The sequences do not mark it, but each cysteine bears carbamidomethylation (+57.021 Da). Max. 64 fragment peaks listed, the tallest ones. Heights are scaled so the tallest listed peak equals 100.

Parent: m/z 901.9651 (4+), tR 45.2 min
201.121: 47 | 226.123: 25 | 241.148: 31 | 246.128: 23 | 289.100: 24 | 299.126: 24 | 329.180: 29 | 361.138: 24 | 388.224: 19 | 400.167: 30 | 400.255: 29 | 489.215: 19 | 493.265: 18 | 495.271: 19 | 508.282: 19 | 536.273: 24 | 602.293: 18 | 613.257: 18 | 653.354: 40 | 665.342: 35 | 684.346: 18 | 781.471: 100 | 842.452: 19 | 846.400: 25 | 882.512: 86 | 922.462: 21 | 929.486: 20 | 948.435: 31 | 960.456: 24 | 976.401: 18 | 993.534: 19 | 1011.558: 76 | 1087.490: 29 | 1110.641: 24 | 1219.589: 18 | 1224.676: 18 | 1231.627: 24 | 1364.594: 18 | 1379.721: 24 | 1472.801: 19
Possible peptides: {"SLQCLGSTGLNYQQRPNSQTFNVETPQRPGVK": "90%"}
PTMs: only the fixed ones
Explained intensity: 44%
Backbone bonds with an ion: 12 of 31
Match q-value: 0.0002
Protein's organism: Mus musculus
Neutral mass: 3603.831 Da
Stretches of unproven order: S1-L2, G6-T8, G9-Q19, T20-F21, P26-R28, P29-K32
Fragment matches: 201.12: b2, 329.18: b3, 400.26: y4, 489.22: b4, 602.29: b5, 781.47: y7, 882.51: y8, 993.53: y9-H2O, 1011.56: y9, 1110.64: y10, 1224.68: y11, 1379.72: y24²⁺, 1472.80: y13

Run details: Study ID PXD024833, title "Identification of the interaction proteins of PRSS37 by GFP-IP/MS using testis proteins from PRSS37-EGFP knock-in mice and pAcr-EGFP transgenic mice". The sample material stems from Mus musculus. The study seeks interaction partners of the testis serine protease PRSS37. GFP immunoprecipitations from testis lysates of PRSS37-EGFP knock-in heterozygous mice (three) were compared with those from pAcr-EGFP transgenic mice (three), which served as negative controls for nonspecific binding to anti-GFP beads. Sample details: material: testis; genotype: pAcr-EGFP transgenic; extract: anti-GFP immunoprecipitation. Cleaved with trypsin. Instrument used: TripleTOF 5600.